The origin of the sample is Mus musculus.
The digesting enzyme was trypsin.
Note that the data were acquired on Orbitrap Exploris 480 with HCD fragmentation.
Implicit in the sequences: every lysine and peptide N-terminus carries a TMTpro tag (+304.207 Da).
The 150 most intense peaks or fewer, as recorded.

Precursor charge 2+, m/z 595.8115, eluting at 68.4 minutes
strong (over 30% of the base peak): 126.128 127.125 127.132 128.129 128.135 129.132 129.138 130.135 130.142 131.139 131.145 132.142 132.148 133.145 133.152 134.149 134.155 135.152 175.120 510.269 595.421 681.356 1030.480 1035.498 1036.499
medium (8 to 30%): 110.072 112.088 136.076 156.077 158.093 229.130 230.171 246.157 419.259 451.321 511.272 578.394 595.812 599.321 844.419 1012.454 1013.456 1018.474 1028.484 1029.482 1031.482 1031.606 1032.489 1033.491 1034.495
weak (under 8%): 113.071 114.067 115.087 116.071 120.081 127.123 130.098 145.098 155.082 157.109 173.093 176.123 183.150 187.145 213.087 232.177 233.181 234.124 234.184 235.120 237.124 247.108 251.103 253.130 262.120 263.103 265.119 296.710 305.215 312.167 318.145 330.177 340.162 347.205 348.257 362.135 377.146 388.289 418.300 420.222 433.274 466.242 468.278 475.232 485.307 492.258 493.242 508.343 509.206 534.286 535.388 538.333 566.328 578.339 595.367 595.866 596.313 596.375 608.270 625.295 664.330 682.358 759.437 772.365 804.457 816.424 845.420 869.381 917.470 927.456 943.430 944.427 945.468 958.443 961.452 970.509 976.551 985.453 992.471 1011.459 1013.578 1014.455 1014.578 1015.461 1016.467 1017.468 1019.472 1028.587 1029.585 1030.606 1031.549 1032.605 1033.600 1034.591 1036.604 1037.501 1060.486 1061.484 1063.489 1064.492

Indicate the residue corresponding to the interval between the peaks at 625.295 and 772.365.
The gap equals 147.070 and corresponds to phenylalanine (F), which has a residue mass of 147.068.

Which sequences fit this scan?
NFDYTAR, 99%

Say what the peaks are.
mz,ion
112.09,imm(R-NH3)
120.08,imm(F)
126.13,reporter
127.12,reporter
127.13,reporter
127.13,reporter
128.13,reporter
128.14,reporter
129.13,reporter
129.14,reporter
130.14,reporter
130.14,reporter
131.14,reporter
131.15,reporter
132.14,reporter
132.15,reporter
133.15,reporter
133.15,reporter
134.15,reporter
134.16,reporter
135.15,reporter
136.08,imm(Y)
145.10,internal TA-CO
155.08,internal TA-H2O
157.11,y1-H2O
158.09,y1-NH3
173.09,internal TA
175.12,y1
176.12,y1 M+1
229.13,y2-NH3
237.12,internal YT-CO
246.16,y2
247.11,internal YT-H2O
263.10,internal FD
265.12,internal YT
305.22,tag ion
330.18,y3-NH3
347.21,y3
419.26,b1
492.26,y4-H2O
493.24,y4-NH3
510.27,y4
511.27,y4 M+1
538.33,a2
566.33,b2
595.81,p²⁺
596.31,p²⁺ M+1
608.27,y5-NH3
625.30,y5
664.33,b3-NH3
681.36,b3
682.36,b3 M+1
772.37,y6
816.42,a4
844.42,b4
845.42,b4 M+1
917.47,a5
927.46,b5-H2O
945.47,b5

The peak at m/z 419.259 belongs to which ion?
At m/z 419.259 the ion is b1, which denotes the first residue (N), charge 1+.

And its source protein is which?
ATP-dependent RNA helicase DHX29 (Dhx29, Q6PGC1), residues 364 to 370.